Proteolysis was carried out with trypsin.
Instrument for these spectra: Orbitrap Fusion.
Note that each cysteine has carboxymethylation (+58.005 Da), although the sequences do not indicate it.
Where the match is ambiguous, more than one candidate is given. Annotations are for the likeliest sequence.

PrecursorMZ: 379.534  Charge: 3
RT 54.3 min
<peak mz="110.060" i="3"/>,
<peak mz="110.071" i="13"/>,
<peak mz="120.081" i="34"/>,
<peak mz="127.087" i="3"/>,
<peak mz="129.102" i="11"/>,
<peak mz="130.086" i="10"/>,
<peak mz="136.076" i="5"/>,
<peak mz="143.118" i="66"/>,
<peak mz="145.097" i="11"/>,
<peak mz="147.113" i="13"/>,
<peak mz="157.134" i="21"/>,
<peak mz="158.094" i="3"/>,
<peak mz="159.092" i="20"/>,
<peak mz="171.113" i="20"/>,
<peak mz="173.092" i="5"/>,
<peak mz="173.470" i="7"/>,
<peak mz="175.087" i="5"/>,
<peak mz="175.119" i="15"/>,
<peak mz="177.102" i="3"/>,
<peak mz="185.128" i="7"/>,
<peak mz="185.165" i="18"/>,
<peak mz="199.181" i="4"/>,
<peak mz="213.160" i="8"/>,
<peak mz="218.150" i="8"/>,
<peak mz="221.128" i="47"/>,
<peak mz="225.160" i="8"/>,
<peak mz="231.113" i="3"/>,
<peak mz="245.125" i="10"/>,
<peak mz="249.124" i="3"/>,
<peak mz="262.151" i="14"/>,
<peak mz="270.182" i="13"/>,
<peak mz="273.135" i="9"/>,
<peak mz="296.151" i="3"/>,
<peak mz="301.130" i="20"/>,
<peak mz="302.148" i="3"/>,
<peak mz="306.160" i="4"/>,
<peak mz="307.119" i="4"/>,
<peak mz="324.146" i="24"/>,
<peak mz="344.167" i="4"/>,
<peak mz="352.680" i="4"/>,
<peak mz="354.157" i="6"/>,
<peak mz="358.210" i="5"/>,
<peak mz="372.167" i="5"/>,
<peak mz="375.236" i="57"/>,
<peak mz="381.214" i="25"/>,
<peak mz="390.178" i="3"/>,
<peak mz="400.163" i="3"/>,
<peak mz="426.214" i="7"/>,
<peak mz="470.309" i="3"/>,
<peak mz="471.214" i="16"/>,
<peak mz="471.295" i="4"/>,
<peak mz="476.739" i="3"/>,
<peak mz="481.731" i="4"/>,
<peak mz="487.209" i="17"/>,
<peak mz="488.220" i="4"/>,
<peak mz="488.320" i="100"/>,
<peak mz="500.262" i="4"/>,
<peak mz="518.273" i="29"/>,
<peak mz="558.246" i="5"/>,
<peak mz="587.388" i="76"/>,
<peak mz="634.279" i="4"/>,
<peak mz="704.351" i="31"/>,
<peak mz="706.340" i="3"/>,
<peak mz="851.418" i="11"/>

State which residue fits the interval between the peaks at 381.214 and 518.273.
The gap amounts to 137.059; the matching residue is histidine (H) at residue mass 137.059.

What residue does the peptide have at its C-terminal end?
Lysine [K].

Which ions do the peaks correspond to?
F immonium 120.081, y5 704.351, y4 518.273, y3 381.214, a2 157.134, W immonium 159.092, WHY internal 487.209, FWH internal 471.214, H immonium 110.071, y1 147.113, y1-H2O 129.102, y6 851.418, y1-NH3 130.086, y2 218.150, y6^2+ 426.214, b2 185.128, HYA internal 372.167, Y immonium 136.076, WHYA internal 558.246, y5^2+ 352.680, y4-H2O 500.262, FWHY internal 634.279, y5-NH3^2+ 344.167, y7^2+ 476.739

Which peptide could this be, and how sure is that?
LATFWHYAK
Chance of being right: 99%
Other contenders: n/a